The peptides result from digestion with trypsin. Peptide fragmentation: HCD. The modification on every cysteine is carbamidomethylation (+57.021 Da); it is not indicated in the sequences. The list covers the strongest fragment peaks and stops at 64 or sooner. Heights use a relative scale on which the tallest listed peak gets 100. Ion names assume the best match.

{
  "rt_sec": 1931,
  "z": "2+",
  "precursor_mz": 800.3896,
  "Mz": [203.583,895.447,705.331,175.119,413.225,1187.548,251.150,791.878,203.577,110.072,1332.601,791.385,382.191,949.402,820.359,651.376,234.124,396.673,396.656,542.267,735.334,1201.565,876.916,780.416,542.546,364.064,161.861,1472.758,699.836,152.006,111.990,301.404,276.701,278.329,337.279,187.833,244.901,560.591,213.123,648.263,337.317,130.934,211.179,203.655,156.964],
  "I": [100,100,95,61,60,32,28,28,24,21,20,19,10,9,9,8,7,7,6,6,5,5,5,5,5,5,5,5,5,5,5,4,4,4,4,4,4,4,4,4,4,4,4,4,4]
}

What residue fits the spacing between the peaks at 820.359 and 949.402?
The separation is 129.043, consistent with glutamate (E) at residue mass 129.043.

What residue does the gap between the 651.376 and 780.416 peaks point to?
Gap: 129.040 | Match: glutamate (E) | Residue mass: 129.043

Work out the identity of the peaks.
110.072	imm(H)
175.119	y(1)
251.150	b(2)
382.191	b(3)
413.225	y(3)
542.267	y(4)
651.376	b(5)
705.331	y(5)
735.334	y(11)-NH3 2+
780.416	b(6)
791.385	precursor-H2O 2+
791.878	precursor-NH3 2+
820.359	y(6)
895.447	b(7)
949.402	y(7)
1187.548	b(9)
1201.565	y(9)-NH3
1332.601	y(10)-NH3

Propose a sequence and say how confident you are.
LHMLREDYEHTR (99%)